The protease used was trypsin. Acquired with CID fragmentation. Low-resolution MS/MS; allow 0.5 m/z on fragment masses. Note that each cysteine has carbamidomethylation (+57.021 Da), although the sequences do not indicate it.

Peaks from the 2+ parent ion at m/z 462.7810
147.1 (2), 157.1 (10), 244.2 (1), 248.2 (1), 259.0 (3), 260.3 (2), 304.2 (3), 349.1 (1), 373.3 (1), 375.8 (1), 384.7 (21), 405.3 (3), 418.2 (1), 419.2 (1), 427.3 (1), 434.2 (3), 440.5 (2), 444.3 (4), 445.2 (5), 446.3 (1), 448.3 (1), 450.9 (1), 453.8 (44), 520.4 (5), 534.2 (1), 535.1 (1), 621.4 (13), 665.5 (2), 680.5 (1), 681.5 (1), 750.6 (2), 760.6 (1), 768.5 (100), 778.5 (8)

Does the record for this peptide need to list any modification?
No, nothing to report.

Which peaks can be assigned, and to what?
147.1 y1; 260.3 y2; 373.3 y3; 520.4 y4; 621.4 y5; 768.5 y6; 384.7 y6++; 434.2 y7++; 157.1 b2; 304.2 b3; 405.3 b4; 665.5 b6; 778.5 b7; 453.8 prec-H2O++

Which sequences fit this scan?
GVFTFIIK 0.99

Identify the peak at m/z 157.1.
Assignment for m/z 157.1: b2, i.e. the first 2 residues (GV), charge 1+.

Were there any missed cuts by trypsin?
No.

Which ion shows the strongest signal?
m/z 768.5, ion y6, the last 6 residues (FTFIIK), charge 1+.

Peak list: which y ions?
y1, y2, y3, y4, y5, y6 and y7.